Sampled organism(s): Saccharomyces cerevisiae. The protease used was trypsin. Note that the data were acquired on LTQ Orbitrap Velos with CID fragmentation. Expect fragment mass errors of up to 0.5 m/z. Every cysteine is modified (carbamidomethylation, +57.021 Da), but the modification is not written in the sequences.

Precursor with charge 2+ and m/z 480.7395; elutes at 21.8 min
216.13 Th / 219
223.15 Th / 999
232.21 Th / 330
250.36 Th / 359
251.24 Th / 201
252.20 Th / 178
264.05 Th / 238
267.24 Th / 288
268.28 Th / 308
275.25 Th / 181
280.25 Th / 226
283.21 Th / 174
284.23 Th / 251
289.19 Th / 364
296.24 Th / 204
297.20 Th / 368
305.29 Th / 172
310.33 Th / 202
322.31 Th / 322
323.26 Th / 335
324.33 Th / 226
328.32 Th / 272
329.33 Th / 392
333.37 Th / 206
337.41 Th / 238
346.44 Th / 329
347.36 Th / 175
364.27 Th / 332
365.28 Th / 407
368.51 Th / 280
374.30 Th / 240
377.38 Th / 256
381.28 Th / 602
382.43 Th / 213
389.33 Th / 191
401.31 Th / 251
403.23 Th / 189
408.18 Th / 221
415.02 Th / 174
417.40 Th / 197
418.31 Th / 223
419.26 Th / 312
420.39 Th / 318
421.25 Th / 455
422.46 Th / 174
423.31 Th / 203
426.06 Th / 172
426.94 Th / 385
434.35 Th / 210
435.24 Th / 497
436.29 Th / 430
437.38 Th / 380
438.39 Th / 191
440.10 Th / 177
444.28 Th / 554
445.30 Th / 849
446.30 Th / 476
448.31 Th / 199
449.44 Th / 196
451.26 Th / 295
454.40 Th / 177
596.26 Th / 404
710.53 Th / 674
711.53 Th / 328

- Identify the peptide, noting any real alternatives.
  {"SYNIDTNK(+6)": "95%"}

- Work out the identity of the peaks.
  267.24	y2
368.51	y3
596.26	y5
710.53	y6
365.28	b3
223.15	a2
711.53	y6 isotope